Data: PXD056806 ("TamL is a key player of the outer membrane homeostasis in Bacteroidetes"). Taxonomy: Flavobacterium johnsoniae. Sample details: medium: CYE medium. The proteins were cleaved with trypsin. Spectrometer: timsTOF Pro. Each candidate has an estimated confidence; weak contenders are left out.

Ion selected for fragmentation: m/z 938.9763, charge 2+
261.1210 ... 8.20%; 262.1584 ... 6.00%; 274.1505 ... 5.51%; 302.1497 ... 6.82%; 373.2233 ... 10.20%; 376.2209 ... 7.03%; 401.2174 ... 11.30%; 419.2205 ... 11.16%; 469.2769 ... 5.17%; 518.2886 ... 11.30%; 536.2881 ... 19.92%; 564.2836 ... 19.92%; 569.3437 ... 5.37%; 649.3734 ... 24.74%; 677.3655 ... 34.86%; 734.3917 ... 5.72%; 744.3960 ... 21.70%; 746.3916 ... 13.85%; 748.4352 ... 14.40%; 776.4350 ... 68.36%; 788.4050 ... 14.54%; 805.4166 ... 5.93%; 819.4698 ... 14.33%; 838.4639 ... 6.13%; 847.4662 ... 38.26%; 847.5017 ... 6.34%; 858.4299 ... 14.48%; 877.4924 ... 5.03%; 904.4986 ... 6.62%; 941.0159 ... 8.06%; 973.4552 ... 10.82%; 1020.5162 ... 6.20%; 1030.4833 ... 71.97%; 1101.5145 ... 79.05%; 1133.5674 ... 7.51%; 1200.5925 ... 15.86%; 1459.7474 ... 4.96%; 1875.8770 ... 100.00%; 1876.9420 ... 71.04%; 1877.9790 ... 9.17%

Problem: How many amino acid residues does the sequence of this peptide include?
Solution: Length: 18 residues.

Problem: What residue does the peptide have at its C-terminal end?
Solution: Lysine (K)

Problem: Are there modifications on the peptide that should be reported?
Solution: No, nothing to report.

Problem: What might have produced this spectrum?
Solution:
#1 GPFVYLVAGDNPEVNASK [almost certain]

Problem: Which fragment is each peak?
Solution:
274.1505	a3
302.1497	b3
373.2233	a4
376.2209	VYL internal
401.2174	b4
419.2205	y4
518.2886	y5
536.2881	a5
564.2836	b5
649.3734	a6
677.3655	b6
744.3960	y7
748.4352	a7
776.4350	b7
788.4050	y15++
847.4662	b8
858.4299	y8
904.4986	b9
973.4552	y9
1030.4833	y10
1101.5145	y11
1133.5674	b11
1200.5925	y12
1876.9420	precursor

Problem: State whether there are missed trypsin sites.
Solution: There are none.

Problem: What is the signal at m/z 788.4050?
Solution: The peak at m/z 788.4050 is assigned to y15++, which represents the last 15 residues (VYLVAGDNPEVNASK), charge 2+.

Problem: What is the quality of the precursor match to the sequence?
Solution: The calculated m/z comes out at 938.9756, for an error of +0.7 ppm.

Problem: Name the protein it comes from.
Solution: Peptidase M1 membrane alanine aminopeptidase domain-containing protein (SAMN05444388_101130, A0A1M5FVS1), residues 610 to 627.